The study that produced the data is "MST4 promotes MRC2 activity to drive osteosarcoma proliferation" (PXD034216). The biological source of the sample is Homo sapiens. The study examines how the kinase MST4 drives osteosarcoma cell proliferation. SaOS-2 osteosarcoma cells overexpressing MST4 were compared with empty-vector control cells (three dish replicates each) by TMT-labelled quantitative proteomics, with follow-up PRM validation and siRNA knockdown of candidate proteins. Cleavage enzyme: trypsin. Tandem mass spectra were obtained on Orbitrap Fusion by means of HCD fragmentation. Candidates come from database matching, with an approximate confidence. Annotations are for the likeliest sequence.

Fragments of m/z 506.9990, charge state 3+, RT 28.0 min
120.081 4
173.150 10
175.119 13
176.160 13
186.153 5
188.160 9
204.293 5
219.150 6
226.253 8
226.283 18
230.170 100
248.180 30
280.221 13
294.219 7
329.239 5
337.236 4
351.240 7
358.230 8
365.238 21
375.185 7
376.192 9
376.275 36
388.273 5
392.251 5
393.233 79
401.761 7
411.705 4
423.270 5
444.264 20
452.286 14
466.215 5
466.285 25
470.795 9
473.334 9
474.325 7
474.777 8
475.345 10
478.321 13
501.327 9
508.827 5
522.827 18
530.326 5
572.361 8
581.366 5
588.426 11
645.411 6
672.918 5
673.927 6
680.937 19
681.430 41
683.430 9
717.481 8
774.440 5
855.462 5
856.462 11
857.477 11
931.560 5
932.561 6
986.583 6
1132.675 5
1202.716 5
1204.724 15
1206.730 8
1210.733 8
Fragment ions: intact tag at 230.170; b1++ at 294.219; b2++ at 351.240; y1 at 376.275; b3++ at 401.761; b4++ at 466.285; y2 at 475.345; precursor-NH3+++ at 501.327; b5++ at 522.827; b6++ at 572.361; y3 at 588.426; b4 at 931.560; y6 at 932.561
Sequence: [TMT6plex]-K[TMT6plex]NTELVK[TMT6plex]
Confidence: high
Other possibilities: none in contention
Modifications: a TMT 6/10/11-plex tag on the N-terminus, a TMT 6/10/11-plex tag on K1 and a TMT 6/10/11-plex tag on K7
Calculated mass: 1517.9750 Da
Error: +0.1 ppm
Cleavages seen: 6 of 6
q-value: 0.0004
From protein: Deubiquitinating protein VCPIP1 (VCPIP1, Q96JH7)
Position in protein: 112-118
Taxon: Homo sapiens